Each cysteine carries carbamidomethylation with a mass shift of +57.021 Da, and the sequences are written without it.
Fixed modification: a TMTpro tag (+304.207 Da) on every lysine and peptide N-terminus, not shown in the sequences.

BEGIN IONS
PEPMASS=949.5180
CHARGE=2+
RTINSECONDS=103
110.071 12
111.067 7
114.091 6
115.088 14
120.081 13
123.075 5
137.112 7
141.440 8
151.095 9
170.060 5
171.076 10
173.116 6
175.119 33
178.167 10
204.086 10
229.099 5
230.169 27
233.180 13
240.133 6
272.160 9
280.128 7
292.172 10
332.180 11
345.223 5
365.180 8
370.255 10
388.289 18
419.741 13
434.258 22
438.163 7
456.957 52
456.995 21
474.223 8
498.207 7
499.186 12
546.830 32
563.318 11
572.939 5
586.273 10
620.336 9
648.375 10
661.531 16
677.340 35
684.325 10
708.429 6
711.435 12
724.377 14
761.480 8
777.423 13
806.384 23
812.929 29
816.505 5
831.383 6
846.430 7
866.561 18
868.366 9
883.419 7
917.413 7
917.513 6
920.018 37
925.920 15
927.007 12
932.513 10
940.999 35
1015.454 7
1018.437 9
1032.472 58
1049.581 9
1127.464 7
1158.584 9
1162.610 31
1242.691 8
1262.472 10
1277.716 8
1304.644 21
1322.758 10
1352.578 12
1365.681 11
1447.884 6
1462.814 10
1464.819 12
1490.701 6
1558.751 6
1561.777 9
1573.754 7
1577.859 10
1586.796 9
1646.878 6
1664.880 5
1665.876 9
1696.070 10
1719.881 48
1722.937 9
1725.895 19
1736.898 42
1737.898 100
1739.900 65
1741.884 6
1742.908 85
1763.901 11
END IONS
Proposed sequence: EKPEETCAAVR
Assignment confidence: near certain
PTMs: only the fixed ones; Formula: C68[13C]14H138N18[15N]4O26S; Theoretical neutral mass: 1897.0224 Da; Precursor mass error: -0.5 ppm; Precursor neutral mass: 1897.021 Da; Residues whose order the peaks leave open: P3-E4, C7-A8
Marked peaks:
- 175.119: y1
- 345.223: y3
- 677.340: y6
- 806.384: y7
- 1032.472: y9
- 434.258: b1
- 866.561: b2
- 1322.758: b6
- 812.929: b9²⁺
- 917.413: y8-H2O
- 1015.454: y9-NH3
- 724.377: y10-NH3²⁺
- 940.999: parent-NH3²⁺

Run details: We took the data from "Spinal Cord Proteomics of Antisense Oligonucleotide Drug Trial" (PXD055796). This one is from Homo sapiens. Sample conditions: run type: fraction series; material: spinal cord tissue; extract: high-pH reversed-phase peptide fraction; fraction: 60. Digest: trypsin. MS2 spectra: HCD, acquired on Orbitrap Astral.